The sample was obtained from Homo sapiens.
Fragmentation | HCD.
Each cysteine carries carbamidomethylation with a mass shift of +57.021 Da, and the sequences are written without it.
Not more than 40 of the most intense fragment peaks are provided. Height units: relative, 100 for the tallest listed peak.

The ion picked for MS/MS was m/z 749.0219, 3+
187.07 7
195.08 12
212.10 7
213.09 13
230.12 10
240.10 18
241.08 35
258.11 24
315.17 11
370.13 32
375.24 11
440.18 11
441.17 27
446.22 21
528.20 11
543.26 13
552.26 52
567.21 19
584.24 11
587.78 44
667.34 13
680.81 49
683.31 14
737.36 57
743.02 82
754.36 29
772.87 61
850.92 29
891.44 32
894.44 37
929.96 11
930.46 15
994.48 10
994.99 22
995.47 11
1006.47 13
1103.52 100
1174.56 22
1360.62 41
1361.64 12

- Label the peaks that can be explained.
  [(187.07, "internal GE"), (213.09, "internal PD"), (230.12, "a2"), (240.10, "b2-H2O"), (241.08, "b2-NH3"), (258.11, "b2"), (315.17, "internal ASGV"), (370.13, "b3-NH3"), (375.24, "y3"), (440.18, "b4-H2O"), (441.17, "b4-NH3"), (446.22, "y7^2+"), (528.20, "b5-NH3"), (543.26, "y9-H2O^2+"), (552.26, "y9^2+"), (584.24, "b6-H2O"), (587.78, "y10^2+"), (667.34, "y5"), (680.81, "y12^2+"), (683.31, "b7-H2O"), (737.36, "y13^2+"), (743.02, "precursor-H2O^3+"), (772.87, "y14^2+"), (850.92, "y16^2+"), (891.44, "y7"), (894.44, "y17^2+"), (929.96, "y18^2+"), (994.48, "y19^2+"), (994.99, "y19^2+ isotope"), (1006.47, "y8"), (1103.52, "y9"), (1174.56, "y10"), (1360.62, "y12")]

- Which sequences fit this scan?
  QEEASGVALGEAPDHSYESLR (firm)

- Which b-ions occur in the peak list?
  b2.

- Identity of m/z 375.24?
  Peak m/z 375.24 -> y3: the last 3 residues (SLR), charge 1+.

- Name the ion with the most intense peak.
  Ion y9 is the peak at m/z 1103.52: the last 9 residues (PDHSYESLR), charge 1+.